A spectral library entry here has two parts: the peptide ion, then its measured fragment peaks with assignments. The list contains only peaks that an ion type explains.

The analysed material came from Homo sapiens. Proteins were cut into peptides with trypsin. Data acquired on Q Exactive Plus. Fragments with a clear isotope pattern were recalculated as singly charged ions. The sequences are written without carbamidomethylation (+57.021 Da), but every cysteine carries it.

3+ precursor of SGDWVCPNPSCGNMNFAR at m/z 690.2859
<peaks>
117.066; 21 = a2,
120.081; 43 = imm(F),
133.043; 100 = imm(C(cam)),
159.092; 264 = imm(W),
175.120; 53 = y1,
260.088; 85 = b3,
372.135; 180 = internal CPN,
393.220; 20 = y3,
418.174; 150 = a4,
446.168; 64 = b4,
507.268; 57 = y4,
517.241; 118 = a5,
545.236; 111 = b5,
705.261; 86 = b6,
752.351; 51 = y6,
809.376; 280 = y7,
969.411; 233 = y8,
1056.436; 73 = y9,
1153.489; 999 = y10,
1267.523; 61 = y11,
1364.586; 309 = y12,
1506.602; 232 = y13-H2O,
1524.615; 515 = y13
</peaks>
Confidence in the match: near certain, 99%